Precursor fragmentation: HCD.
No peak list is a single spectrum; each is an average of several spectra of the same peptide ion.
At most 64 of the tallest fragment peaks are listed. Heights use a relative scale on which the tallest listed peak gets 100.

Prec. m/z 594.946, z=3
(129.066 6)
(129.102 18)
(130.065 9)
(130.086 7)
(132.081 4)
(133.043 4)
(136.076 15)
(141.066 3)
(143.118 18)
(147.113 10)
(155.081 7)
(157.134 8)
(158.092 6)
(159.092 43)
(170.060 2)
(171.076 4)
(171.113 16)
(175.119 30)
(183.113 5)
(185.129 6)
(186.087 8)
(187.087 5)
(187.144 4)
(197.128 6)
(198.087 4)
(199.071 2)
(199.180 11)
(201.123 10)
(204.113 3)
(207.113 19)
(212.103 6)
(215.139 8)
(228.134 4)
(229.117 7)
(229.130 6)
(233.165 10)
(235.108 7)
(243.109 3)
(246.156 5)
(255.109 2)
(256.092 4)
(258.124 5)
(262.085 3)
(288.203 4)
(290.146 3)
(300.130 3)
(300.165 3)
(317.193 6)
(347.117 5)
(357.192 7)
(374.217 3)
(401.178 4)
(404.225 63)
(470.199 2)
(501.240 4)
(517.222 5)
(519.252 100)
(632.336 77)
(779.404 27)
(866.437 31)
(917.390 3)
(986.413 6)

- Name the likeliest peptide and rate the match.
  VAWC(+57.02)TGGGQSFIDSAAR - 0.99

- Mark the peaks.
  [(133.043, "imm. C(cam)"), (143.118, "a2+"), (158.092, "y1-NH3+"), (159.092, "imm. W"), (171.113, "b2+"), (175.119, "y1+"), (186.087, "internal GQ"), (201.123, "internal ID-CO"), (207.113, "internal SF-CO"), (229.117, "internal ID"), (229.130, "y2-NH3+"), (235.108, "internal SF"), (243.109, "internal GGQ"), (246.156, "y2+"), (258.124, "internal AW"), (262.085, "internal C(+57.02)T"), (300.130, "internal GGGQ"), (300.165, "y3-NH3+"), (317.193, "y3+"), (347.117, "internal WC(+57.02)"), (357.192, "b3+"), (404.225, "y4+"), (501.240, "y5-H2O+"), (517.222, "b4+"), (519.252, "y5+"), (632.336, "y6+"), (779.404, "y7+"), (866.437, "y8+"), (917.390, "b9+"), (986.413, "b10-H2O+")]

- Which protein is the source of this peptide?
  GTP cyclohydrolase 1 type 2 homolog (ybgI, P0AFP6), residues 168 to 184.

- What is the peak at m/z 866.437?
  m/z 866.437 represents y8+, namely the last 8 residues (SFIDSAAR), charge 1+.

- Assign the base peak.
  m/z 519.252 is due to y5+, that is, the last 5 residues (DSAAR), charge 1+.

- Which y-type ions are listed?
  y1, y2, y3, y4, y5, y6, y7 and y8.